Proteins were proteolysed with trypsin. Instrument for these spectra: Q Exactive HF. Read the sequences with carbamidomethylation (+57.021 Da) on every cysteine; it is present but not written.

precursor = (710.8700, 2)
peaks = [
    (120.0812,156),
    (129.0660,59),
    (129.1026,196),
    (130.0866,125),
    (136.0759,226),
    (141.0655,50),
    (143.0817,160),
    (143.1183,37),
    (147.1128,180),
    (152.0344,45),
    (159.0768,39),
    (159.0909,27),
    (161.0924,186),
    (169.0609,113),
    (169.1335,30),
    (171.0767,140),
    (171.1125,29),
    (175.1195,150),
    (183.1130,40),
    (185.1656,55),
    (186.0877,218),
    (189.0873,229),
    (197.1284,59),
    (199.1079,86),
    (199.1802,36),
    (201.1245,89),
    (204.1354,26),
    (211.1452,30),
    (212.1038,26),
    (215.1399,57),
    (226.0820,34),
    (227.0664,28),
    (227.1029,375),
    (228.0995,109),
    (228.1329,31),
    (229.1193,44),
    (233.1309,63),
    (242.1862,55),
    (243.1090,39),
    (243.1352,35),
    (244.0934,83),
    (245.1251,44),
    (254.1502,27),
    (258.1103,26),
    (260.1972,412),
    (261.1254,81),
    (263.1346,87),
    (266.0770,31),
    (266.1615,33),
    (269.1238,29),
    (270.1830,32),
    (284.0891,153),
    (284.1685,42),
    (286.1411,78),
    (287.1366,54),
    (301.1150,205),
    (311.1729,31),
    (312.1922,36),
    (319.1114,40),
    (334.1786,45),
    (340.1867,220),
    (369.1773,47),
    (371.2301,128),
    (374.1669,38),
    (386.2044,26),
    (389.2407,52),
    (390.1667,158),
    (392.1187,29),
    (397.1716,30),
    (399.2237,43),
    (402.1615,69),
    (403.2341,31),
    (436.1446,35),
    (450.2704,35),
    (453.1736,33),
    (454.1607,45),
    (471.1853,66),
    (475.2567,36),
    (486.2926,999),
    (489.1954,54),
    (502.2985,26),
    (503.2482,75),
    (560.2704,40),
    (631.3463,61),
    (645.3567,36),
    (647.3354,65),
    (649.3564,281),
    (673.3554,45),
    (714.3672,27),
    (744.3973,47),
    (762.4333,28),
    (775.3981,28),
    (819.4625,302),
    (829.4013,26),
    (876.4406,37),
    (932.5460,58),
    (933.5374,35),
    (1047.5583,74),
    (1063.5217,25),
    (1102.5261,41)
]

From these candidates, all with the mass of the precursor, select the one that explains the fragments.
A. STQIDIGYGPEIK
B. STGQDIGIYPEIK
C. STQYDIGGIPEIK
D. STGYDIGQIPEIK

(B)
b and y ions that find a matching peak: 5 for A, 11 for B, 5 for C and 5 for D.

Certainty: 0.99
Identified fragments: 129.1026 -> y_1-H2O+ | 130.0866 -> y_1-NH3+ | 136.0759 -> Imm-Y | 141.0655 -> TG-H2O internal | 143.1183 -> IG-CO internal | 147.1128 -> y_1+ | 159.0768 -> TG internal | 161.0924 -> a_2+ | 171.0767 -> b_2-H2O+ | 171.1125 -> IG internal | 186.0877 -> GQ internal | 189.0873 -> b_2+ | 199.1079 -> PE-CO internal | 201.1245 -> DI-CO internal | 215.1399 -> EI-CO internal | 227.1029 -> PE internal | 228.0995 -> b_3-H2O+ | 229.1193 -> DI internal | 233.1309 -> YP-CO internal | 242.1862 -> y_2-H2O+ | 243.1352 -> EI internal | 244.0934 -> QD internal | 260.1972 -> y_2+ | 261.1254 -> YP internal | 269.1238 -> TGQ-H2O internal | 286.1411 -> DIG internal | 287.1366 -> TGQ internal | 301.1150 -> GQD internal | 334.1786 -> GIY internal | 340.1867 -> PEI internal | 371.2301 -> y_3-H2O+ | 374.1669 -> b_4+ | 389.2407 -> y_3+ | 390.1667 -> YPE internal | 399.2237 -> DIGI internal | 402.1615 -> TGQD internal | 471.1853 -> b_5-H2O+ | 486.2926 -> y_4+ | 489.1954 -> b_5+ | 503.2482 -> IYPE internal | 631.3463 -> y_5-H2O+ | 649.3564 -> y_5+ | 762.4333 -> y_6+ | 819.4625 -> y_7+ | 932.5460 -> y_8+